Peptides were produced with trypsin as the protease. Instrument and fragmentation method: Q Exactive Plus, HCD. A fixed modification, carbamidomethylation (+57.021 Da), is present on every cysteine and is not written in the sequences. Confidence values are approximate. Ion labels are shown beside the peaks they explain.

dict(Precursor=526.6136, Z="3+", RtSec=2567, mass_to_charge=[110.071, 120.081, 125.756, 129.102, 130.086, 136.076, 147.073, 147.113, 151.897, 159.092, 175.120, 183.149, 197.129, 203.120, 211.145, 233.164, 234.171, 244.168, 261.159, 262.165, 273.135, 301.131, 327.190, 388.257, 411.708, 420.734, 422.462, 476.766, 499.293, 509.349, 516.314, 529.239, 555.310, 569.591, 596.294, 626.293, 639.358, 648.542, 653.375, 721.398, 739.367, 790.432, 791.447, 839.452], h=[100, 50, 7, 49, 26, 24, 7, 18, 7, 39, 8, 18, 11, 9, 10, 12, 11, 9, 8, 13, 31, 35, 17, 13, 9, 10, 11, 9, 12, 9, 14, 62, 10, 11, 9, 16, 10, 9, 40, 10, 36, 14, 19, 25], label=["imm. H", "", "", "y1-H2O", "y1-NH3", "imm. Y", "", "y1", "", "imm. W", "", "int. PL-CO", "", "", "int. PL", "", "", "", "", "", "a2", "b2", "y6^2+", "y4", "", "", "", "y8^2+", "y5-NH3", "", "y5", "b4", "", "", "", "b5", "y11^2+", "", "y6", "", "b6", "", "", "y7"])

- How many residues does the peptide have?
  13 amino acid residues.

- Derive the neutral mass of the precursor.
  1576.819 Da, found by subtracting 1.00728 from the m/z and multiplying the difference by 3.

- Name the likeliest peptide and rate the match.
  - HYLDPLWHQLGAK, probability 0.99

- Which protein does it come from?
  DNA repair endonuclease XPF (ERCC4, Q92889), residues 268 to 280.

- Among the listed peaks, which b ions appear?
  b2, b4, b5 and b6.